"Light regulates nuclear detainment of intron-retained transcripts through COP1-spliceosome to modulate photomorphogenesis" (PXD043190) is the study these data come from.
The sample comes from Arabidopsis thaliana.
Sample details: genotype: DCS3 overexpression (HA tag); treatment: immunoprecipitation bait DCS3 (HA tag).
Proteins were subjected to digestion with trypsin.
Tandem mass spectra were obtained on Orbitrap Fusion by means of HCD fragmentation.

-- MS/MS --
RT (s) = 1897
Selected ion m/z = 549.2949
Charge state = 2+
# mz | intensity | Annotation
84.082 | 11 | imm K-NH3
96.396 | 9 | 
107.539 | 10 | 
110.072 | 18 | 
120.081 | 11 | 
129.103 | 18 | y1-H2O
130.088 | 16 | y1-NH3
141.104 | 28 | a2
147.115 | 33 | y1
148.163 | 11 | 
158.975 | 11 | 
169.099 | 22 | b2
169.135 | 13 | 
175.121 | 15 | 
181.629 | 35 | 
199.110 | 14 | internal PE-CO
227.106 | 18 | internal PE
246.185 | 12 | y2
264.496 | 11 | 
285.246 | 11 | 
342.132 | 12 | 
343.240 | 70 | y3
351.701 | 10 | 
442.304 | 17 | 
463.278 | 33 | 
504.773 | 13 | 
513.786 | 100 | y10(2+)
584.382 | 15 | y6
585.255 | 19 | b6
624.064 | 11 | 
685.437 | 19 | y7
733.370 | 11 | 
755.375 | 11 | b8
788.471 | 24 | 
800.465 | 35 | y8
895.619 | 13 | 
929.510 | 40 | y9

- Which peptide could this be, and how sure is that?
  APEDTAAVPVK
Estimated confidence: high

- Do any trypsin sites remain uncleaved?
  Count: 0.